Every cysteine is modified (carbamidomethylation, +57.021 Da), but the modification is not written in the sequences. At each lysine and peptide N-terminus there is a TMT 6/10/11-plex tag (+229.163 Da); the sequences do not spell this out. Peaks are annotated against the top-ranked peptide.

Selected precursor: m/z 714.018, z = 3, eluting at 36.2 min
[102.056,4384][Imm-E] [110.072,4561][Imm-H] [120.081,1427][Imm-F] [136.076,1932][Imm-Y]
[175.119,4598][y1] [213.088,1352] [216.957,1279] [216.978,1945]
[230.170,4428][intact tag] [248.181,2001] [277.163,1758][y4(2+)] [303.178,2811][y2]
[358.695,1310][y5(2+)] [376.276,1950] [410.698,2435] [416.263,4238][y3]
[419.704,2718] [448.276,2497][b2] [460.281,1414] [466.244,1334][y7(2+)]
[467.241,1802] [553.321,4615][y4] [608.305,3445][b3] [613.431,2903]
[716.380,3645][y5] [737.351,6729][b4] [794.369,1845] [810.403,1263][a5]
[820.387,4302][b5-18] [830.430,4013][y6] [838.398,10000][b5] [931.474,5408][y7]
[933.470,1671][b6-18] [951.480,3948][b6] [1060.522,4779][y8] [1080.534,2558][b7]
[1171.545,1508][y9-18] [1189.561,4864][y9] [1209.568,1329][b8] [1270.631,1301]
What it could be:
  AFCETLEETNYHLQR: 0.99
Modified residues: only the fixed ones
Formula: C90[13C]4H143N24[15N]O30S
Calculated mass: 2139.0258 Da
Backbone bonds with an ion: 13 of 14
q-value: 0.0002
Precursor neutral mass: 2139.032 Da
Residues the ladder does not order: A1-F2

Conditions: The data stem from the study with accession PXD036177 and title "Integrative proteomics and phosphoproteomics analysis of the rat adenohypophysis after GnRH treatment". organism=Rattus norvegicus. Sample details: material: adenohypophysis; multiplexed conditions: negative control and GnRH (gonadorelin) treated. The protease here was trypsin. Instrument: Q Exactive HF, HCD.